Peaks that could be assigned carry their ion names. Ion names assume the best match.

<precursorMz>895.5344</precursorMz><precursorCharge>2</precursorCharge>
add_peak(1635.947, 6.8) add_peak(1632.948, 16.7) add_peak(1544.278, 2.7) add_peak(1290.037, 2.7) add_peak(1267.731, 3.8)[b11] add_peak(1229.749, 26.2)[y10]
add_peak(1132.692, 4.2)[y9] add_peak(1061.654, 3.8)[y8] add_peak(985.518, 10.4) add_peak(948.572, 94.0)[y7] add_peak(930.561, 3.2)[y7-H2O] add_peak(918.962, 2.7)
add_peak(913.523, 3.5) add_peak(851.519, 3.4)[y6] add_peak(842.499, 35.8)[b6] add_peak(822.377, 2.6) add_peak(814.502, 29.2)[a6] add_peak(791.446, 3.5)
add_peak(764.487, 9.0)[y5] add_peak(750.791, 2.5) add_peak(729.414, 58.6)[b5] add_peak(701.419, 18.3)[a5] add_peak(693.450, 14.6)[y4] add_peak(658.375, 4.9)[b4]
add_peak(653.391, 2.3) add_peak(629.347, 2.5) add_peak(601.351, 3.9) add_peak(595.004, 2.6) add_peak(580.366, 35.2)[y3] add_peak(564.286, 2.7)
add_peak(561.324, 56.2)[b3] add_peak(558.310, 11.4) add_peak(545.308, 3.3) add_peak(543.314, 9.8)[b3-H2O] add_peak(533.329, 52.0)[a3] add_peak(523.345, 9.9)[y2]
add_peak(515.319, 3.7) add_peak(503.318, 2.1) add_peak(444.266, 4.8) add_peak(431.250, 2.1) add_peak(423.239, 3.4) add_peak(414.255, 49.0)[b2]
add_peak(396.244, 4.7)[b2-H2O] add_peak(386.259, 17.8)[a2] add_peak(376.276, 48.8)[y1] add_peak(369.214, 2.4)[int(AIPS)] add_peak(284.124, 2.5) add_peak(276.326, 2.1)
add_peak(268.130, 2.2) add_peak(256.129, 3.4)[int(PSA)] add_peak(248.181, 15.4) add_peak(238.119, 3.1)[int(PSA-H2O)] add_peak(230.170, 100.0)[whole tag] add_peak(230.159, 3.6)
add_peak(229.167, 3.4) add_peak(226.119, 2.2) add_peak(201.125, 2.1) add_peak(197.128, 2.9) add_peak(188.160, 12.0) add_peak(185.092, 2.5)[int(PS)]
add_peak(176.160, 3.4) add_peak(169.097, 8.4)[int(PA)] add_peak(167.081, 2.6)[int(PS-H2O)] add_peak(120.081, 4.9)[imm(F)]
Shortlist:
1) (+229.16)-PSFPAIPSALGFK(+229.16)	99%
Modifications: a TMT 6/10/11-plex tag on the N-terminus and a TMT 6/10/11-plex tag on K13
Theoretical neutral mass: 1789.0544 Da
Cleavages seen: 11 of 12
Protein: Calpain-2 catalytic subunit (CAPN2, P17655)
Observed mass: 1789.054 Da
Specificity: one end was not made by the enzyme

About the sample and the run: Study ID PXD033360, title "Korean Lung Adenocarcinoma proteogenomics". organism=Homo sapiens. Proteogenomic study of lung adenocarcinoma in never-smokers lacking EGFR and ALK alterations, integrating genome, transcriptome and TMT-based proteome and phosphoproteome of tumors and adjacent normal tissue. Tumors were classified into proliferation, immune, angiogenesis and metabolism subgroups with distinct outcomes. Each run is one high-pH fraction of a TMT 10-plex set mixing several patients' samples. Experimental condition: material: lung tissue; clinical group: never-smoker lung adenocarcinoma without EGFR or ALK alteration; extract: tryptic peptides, high-pH reversed-phase fraction, global proteome; fraction: 5. Proteolysis was carried out with trypsin. Fragmentation by HCD; spectra measured on Q Exactive.